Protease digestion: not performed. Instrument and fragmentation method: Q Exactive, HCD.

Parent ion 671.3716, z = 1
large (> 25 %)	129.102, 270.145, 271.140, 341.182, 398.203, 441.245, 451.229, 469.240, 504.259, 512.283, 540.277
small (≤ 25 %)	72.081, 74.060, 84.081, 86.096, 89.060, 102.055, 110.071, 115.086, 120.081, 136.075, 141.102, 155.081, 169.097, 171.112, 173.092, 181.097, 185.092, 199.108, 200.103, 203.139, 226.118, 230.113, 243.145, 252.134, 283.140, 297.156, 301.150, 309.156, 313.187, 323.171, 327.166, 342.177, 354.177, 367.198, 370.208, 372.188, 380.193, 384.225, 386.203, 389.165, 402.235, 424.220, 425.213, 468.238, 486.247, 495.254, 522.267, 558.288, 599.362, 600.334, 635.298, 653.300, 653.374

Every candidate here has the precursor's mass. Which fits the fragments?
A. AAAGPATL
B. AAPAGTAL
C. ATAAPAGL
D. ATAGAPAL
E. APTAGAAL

E

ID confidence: 0.99
Ion assignments: 469.24 (b6); 540.28 (b7); 398.20 (b5); 441.25 (a6); 270.15 (b3); 451.23 (b6-H2O); 341.18 (b4); 271.14 (int AGAA); 512.28 (a7); 380.19 (b5-H2O); 323.17 (b4-H2O); 169.10 (b2); 600.33 (y7); 522.27 (b7-H2O); 86.10 (imm(L/I)); 327.17 (int PTAG); 141.10 (a2); 370.21 (a5); 200.10 (int AGA); 199.11 (int PT); 402.24 (y5); 313.19 (y4-H2O); 203.14 (y2); 181.10 (int PT-H2O); 301.15 (int TAGA); 74.06 (imm(T)); 155.08 (int TA-H2O); 230.11 (int TAG); 173.09 (int TA); 171.11 (int PT-CO)